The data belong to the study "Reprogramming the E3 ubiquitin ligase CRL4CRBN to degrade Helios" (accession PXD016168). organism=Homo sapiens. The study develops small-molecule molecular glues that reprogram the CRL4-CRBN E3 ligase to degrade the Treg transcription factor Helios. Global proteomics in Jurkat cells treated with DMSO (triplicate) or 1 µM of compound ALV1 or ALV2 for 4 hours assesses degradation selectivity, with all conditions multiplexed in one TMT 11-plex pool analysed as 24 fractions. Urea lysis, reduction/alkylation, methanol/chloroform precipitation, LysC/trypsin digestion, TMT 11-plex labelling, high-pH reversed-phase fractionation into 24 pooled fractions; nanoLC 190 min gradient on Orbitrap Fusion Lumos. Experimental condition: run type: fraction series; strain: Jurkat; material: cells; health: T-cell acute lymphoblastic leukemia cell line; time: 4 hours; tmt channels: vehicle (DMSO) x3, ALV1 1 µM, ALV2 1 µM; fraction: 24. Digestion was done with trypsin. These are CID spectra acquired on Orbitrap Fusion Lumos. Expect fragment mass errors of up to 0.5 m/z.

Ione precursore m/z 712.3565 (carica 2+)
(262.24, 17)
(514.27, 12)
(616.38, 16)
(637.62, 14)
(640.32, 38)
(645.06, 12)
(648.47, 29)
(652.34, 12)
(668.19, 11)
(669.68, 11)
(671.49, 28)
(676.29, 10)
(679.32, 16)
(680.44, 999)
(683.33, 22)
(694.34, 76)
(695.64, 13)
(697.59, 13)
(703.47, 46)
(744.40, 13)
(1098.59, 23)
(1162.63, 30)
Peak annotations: 262.24 y2 | 680.44 y6 | 616.38 b4 | 1162.63 b9 | 703.47 prec-18^2
Leading candidate: [TMT6plex]-SLGEQM[Oxidation]AAESR 0.90
PTMs: a TMT 6/10/11-plex tag on the N-terminus and oxidation on M6 | Molecular formula: C54[13C]4H99N16[15N]O22S | Protein match: Pleckstrin homology-like domain family B member 3 (PHLDB3, Q6NSJ2) | Protein positions: 292-302 | Species: Homo sapiens | Observed mass: 1422.698 Da | Residues the ladder does not order: S1-E4, M6-E9, S10-R11